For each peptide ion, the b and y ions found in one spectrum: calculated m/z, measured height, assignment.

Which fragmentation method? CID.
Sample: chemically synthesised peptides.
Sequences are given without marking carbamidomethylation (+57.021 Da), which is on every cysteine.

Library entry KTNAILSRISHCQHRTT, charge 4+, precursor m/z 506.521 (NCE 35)
172.096 (2%) [y_4 3+] / 189.111 (1%) [y_3 2+] / 208.119 (1%) [b_4 2+] / 221.113 (2%) [y_2] / 230.150 (4%) [b_2] /
257.640 (4%) [y_4 2+] / 268.126 (2%) [y_6 3+] / 295.515 (1%) [b_8 3+] / 321.203 (2%) [b_6 2+] / 321.670 (2%) [y_5 2+] /
333.210 (5%) [b_9 3+] / 344.193 (3%) [b_3] / 362.221 (12%) [b_10 3+] / 377.214 (12%) [y_3] / 401.685 (66%) [y_6 2+] /
407.907 (10%) [b_11 3+] / 415.230 (11%) [b_4] / 432.551 (15%) [y_10 3+] / 442.769 (10%) [b_8 2+] / 461.250 (45%) [b_12 3+] /
461.562 (45%) [y_11 3+] / 470.214 (31%) [y_7 2+] / 513.730 (3%) [y_8 2+] / 514.273 (25%) [y_4] / 528.314 (5%) [b_5] /
536.951 (20%) [y_13 3+] / 542.827 (16%) [b_10 2+] / 549.623 (5%) [b_14 3+] / 560.630 (24%) [y_14 3+] / 570.272 (12%) [y_9 2+] /
598.644 (100%) [y_15 3+] / 601.657 (10%) [b_15 3+] / 611.357 (55%) [b_11 2+] / 635.339 (40%) [b_16 3+] / 641.398 (10%) [b_6] /
642.332 (33%) [y_5] / 648.323 (7%) [y_10 2+] / 691.372 (39%) [b_12 2+] / 691.839 (39%) [y_11 2+] / 728.430 (4%) [b_7] /
748.381 (73%) [y_12 2+] / 755.401 (4%) [b_13 2+] / 802.362 (28%) [y_6] / 804.923 (48%) [y_13 2+] / 823.931 (1%) [b_14 2+] /
840.442 (39%) [y_14 2+] / 884.531 (9%) [b_8] / 897.463 (2%) [y_15 2+] / 939.421 (2%) [y_7] / 952.505 (1%) [b_16 2+] /
997.615 (1%) [b_9] / 1026.453 (1%) [y_8] / 1084.647 (1%) [b_10] / 1139.537 (1%) [y_9] / 1221.706 (1%) [b_11]

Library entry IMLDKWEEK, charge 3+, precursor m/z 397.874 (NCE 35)
138.581 (1%) [y_2 2+] / 147.113 (1%) [y_1] / 203.103 (1%) [y_3 2+] / 245.132 (17%) [b_2] / 276.155 (4%) [y_2] /
296.142 (2%) [y_4 2+] / 358.216 (1%) [b_3] / 360.190 (3%) [y_5 2+] / 405.198 (1%) [y_3] / 417.703 (5%) [y_6 2+] /
458.733 (1%) [b_7 2+] / 473.243 (1%) [b_4] / 474.245 (100%) [y_7 2+] / 523.255 (1%) [b_8 2+] / 539.766 (61%) [y_8 2+] /
591.277 (1%) [y_4] / 601.338 (1%) [b_5] / 719.372 (1%) [y_5] / 834.399 (1%) [y_6] / 916.460 (1%) [b_7]

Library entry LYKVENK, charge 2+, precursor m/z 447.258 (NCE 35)
147.113 (7%) [y_1] / 245.137 (2%) [y_4 2+] / 261.156 (32%) [y_2] / 277.155 (20%) [b_2] / 309.184 (16%) [y_5 2+] /
317.184 (1%) [b_5 2+] / 374.205 (4%) [b_6 2+] / 390.198 (13%) [y_3] / 390.716 (38%) [y_6 2+] / 405.250 (9%) [b_3] /
489.267 (43%) [y_4] / 504.318 (13%) [b_4] / 617.362 (100%) [y_5] / 633.361 (30%) [b_5] / 747.404 (19%) [b_6] /
780.425 (19%) [y_6]

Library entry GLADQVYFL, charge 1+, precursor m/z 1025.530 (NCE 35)
357.177 (2%) [b_4] / 442.234 (1%) [y_3] / 485.235 (4%) [b_5] / 541.302 (1%) [y_4] / 584.304 (28%) [b_6] /
669.361 (3%) [y_5] / 747.367 (48%) [b_7] / 784.388 (2%) [y_6] / 855.425 (2%) [y_7] / 894.436 (100%) [b_8] /
968.509 (1%) [y_8]

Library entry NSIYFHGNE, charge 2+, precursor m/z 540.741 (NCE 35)
148.060 (1%) [y_1] / 202.082 (13%) [b_2] / 262.103 (1%) [y_2] / 302.130 (1%) [y_5 2+] / 315.166 (40%) [b_3] /
319.125 (2%) [y_3] / 383.661 (2%) [y_6 2+] / 440.203 (7%) [y_7 2+] / 456.184 (6%) [y_4] / 467.214 (6%) [b_8 2+] /
478.230 (8%) [b_4] / 483.719 (7%) [y_8 2+] / 603.252 (21%) [y_5] / 625.298 (1%) [b_5] / 762.357 (3%) [b_6] /
766.315 (100%) [y_6] / 819.378 (1%) [b_7] / 879.400 (37%) [y_7] / 933.421 (6%) [b_8] / 966.432 (2%) [y_8]

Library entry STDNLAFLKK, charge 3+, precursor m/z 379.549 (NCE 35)
138.108 (1%) [y_2 2+] / 147.113 (1%) [y_1] / 189.087 (8%) [b_2] / 194.650 (1%) [y_3 2+] / 268.184 (6%) [y_4 2+] /
275.208 (1%) [y_2] / 303.702 (3%) [y_5 2+] / 304.114 (3%) [b_3] / 360.244 (2%) [y_6 2+] / 388.292 (3%) [y_3] /
417.266 (5%) [y_7 2+] / 418.157 (3%) [b_4] / 474.779 (100%) [y_8 2+] / 525.303 (9%) [y_9 2+] / 531.241 (7%) [b_5] /
535.360 (12%) [y_4] / 602.278 (1%) [b_6] / 606.397 (2%) [y_5] / 719.481 (1%) [y_6] / 749.346 (1%) [b_7] /
833.524 (1%) [y_7] / 862.430 (1%) [b_8] / 948.551 (1%) [y_8]

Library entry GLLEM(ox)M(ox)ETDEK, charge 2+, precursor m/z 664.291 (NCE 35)
276.155 (11%) [y_2] / 284.197 (6%) [b_3] / 311.140 (1%) [y_5 2+] / 391.182 (12%) [y_3] / 413.239 (5%) [b_4] /
458.175 (2%) [y_7 2+] / 492.230 (15%) [y_4] / 522.697 (8%) [y_8 2+] / 560.275 (5%) [b_5] / 579.239 (100%) [y_9 2+] /
621.273 (8%) [y_5] / 635.781 (8%) [y_10 2+] / 707.310 (3%) [b_6] / 768.308 (15%) [y_6] / 836.353 (8%) [b_7] /
915.343 (33%) [y_7] / 937.401 (10%) [b_8] / 1044.386 (39%) [y_8] / 1052.427 (20%) [b_9] / 1157.470 (7%) [y_9] /
1181.470 (15%) [b_10]

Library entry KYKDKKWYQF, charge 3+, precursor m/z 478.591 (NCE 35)
166.086 (44%) [y_1] / 210.634 (1%) [b_3 2+] / 268.147 (2%) [b_4 2+] / 292.166 (6%) [b_2] / 294.145 (6%) [y_2] /
332.195 (3%) [b_5 2+] / 386.195 (1%) [y_5 2+] / 396.242 (14%) [b_6 2+] / 420.261 (3%) [b_3] / 450.242 (62%) [y_6 2+] /
489.282 (4%) [b_7 2+] / 507.756 (1%) [y_7 2+] / 535.287 (16%) [b_4] / 570.814 (24%) [b_8 2+] / 571.803 (10%) [y_8 2+] /
634.843 (100%) [b_9 2+] / 653.335 (42%) [y_9 2+] / 663.382 (3%) [b_5] / 771.382 (3%) [y_5] / 791.477 (3%) [b_6] /
899.477 (1%) [y_6] / 977.557 (2%) [b_7] / 1014.504 (1%) [y_7] / 1140.620 (2%) [b_8] / 1142.599 (1%) [y_8]

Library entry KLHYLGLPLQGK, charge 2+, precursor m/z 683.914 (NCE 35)
204.134 (4%) [y_2] / 242.186 (4%) [b_2] / 328.211 (1%) [y_6 2+] / 332.193 (4%) [y_3] / 379.245 (11%) [b_3] /
413.253 (1%) [b_7 2+] / 413.263 (1%) [y_8 2+] / 445.277 (2%) [y_4] / 461.779 (2%) [b_8 2+] / 494.795 (1%) [y_9 2+] /
518.321 (5%) [b_9 2+] / 542.309 (76%) [b_4] / 542.330 (76%) [y_5] / 563.324 (93%) [y_10 2+] / 582.350 (7%) [b_10 2+] /
610.861 (8%) [b_11 2+] / 619.866 (33%) [y_11 2+] / 655.393 (43%) [b_5] / 655.414 (43%) [y_6] / 712.414 (61%) [b_6] /
712.435 (61%) [y_7] / 825.498 (100%) [b_7] / 825.519 (100%) [y_8] / 922.551 (4%) [b_8] / 988.583 (51%) [y_9] /
1035.635 (13%) [b_9] / 1125.641 (14%) [y_10] / 1163.693 (16%) [b_10] / 1220.715 (4%) [b_11] / 1238.726 (6%) [y_11]

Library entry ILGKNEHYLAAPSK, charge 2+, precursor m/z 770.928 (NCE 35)
227.175 (1%) [b_2] / 234.145 (3%) [y_2] / 284.197 (1%) [b_3] / 331.198 (38%) [y_3] / 375.213 (1%) [y_7 2+] /
402.235 (21%) [y_4] / 412.292 (4%) [b_4] / 473.272 (16%) [y_5] / 478.253 (2%) [b_8 2+] / 508.264 (4%) [y_9 2+] /
526.335 (7%) [b_5] / 534.795 (2%) [b_9 2+] / 565.285 (3%) [y_10 2+] / 570.314 (4%) [b_10 2+] / 586.356 (15%) [y_6] /
605.833 (9%) [b_11 2+] / 629.333 (13%) [y_11 2+] / 654.359 (6%) [b_12 2+] / 655.377 (12%) [b_6] / 657.844 (100%) [y_12 2+] /
697.875 (9%) [b_13 2+] / 714.386 (34%) [y_13 2+] / 749.419 (22%) [y_7] / 792.436 (10%) [b_7] / 886.478 (19%) [y_8] /
955.500 (16%) [b_8] / 1015.521 (19%) [y_9] / 1068.584 (21%) [b_9] / 1129.564 (44%) [y_10] / 1139.621 (34%) [b_10] /
1210.658 (89%) [b_11] / 1257.659 (2%) [y_11] / 1307.711 (2%) [b_12] / 1314.680 (15%) [y_12] / 1394.743 (1%) [b_13] /
1427.764 (1%) [y_13]

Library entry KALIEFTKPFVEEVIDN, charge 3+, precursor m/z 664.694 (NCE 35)
200.139 (1%) [b_2] / 213.657 (1%) [b_4 2+] / 248.088 (8%) [y_2] / 278.179 (1%) [b_5 2+] / 313.223 (1%) [b_3] /
361.172 (4%) [y_3] / 402.237 (1%) [b_7 2+] / 426.307 (1%) [b_4] / 460.240 (1%) [y_4] / 466.284 (1%) [b_8 2+] /
514.811 (1%) [b_9 2+] / 555.350 (1%) [b_5] / 588.345 (1%) [b_10 2+] / 589.283 (1%) [y_5] / 595.309 (1%) [y_10 2+] /
637.879 (3%) [b_11 2+] / 702.400 (4%) [b_12 2+] / 702.419 (4%) [b_6] / 718.325 (1%) [y_6] / 719.367 (1%) [y_12 2+] /
766.922 (9%) [b_13 2+] / 783.888 (1%) [y_13 2+] / 803.466 (2%) [b_7] / 816.456 (55%) [b_14 2+] / 817.394 (17%) [y_7] /
840.430 (1%) [y_14 2+] / 872.998 (100%) [b_15 2+] / 930.511 (68%) [b_16 2+] / 931.561 (26%) [b_8] / 932.491 (2%) [y_16 2+] /
964.462 (1%) [y_8] / 1028.614 (1%) [b_9] / 1061.515 (1%) [y_9] / 1175.682 (1%) [b_10] / 1189.610 (1%) [y_10] /
1274.751 (1%) [b_11] / 1290.658 (1%) [y_11]

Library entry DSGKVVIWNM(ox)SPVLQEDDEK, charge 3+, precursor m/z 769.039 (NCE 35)
244.129 (2%) [b_5 2+] / 260.088 (3%) [b_3] / 276.155 (9%) [y_2] / 318.130 (1%) [y_5 2+] / 350.205 (2%) [b_7 2+] /
382.159 (5%) [y_6 2+] / 388.183 (8%) [b_4] / 391.182 (9%) [y_3] / 438.701 (7%) [y_7 2+] / 443.245 (4%) [b_8 2+] /
487.251 (13%) [b_5] / 488.235 (11%) [y_8 2+] / 500.267 (12%) [b_9 2+] / 506.209 (21%) [y_4] / 536.761 (38%) [y_9 2+] /
573.784 (28%) [b_10 2+] / 580.278 (28%) [y_10 2+] / 586.320 (66%) [b_6] / 617.300 (42%) [b_11 2+] / 635.252 (53%) [y_5] /
653.795 (28%) [y_11 2+] / 665.827 (4%) [b_12 2+] / 699.404 (99%) [b_7] / 710.817 (87%) [y_12 2+] / 715.361 (20%) [b_13 2+] /
803.856 (100%) [y_13 2+] / 860.398 (66%) [y_14 2+] / 876.395 (70%) [y_7] / 885.483 (58%) [b_8] / 900.453 (20%) [b_16 2+] /
909.933 (10%) [y_15 2+] / 959.467 (12%) [y_16 2+] / 975.463 (12%) [y_8] / 999.526 (20%) [b_9] / 1015.480 (16%) [b_18 2+] /
1023.514 (9%) [y_17 2+] / 1052.025 (6%) [y_18 2+] / 1072.516 (100%) [y_9] / 1080.002 (8%) [b_19 2+] / 1095.541 (4%) [y_19 2+] /
1146.561 (13%) [b_10] / 1159.548 (42%) [y_10] / 1233.593 (24%) [b_11] / 1306.583 (4%) [y_11] / 1330.646 (1%) [b_12] /
1420.626 (2%) [y_12] / 1429.714 (3%) [b_13] / 1542.798 (1%) [b_14]

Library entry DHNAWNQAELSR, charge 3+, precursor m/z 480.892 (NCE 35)
175.119 (4%) [y_1] / 184.072 (1%) [b_3 2+] / 188.121 (1%) [y_3 2+] / 219.590 (2%) [b_4 2+] / 252.642 (3%) [y_4 2+] /
253.093 (3%) [b_2] / 262.151 (14%) [y_2] / 288.161 (6%) [y_5 2+] / 312.630 (7%) [b_5 2+] / 352.190 (8%) [y_6 2+] /
367.136 (2%) [b_3] / 369.651 (17%) [b_6 2+] / 375.235 (36%) [y_3] / 409.212 (11%) [y_7 2+] / 433.681 (46%) [b_7 2+] /
438.173 (7%) [b_4] / 469.199 (100%) [b_8 2+] / 502.251 (3%) [y_8 2+] / 504.278 (87%) [y_4] / 533.720 (19%) [b_9 2+] /
537.770 (1%) [y_9 2+] / 575.315 (65%) [y_5] / 590.263 (7%) [b_10 2+] / 594.791 (1%) [y_10 2+] / 624.253 (14%) [b_5] /
633.779 (3%) [b_11 2+] / 663.321 (1%) [y_11 2+] / 703.373 (8%) [y_6] / 738.295 (6%) [b_6] / 817.416 (1%) [y_7] /
866.354 (4%) [b_7] / 937.391 (2%) [b_8] / 1066.434 (1%) [b_9]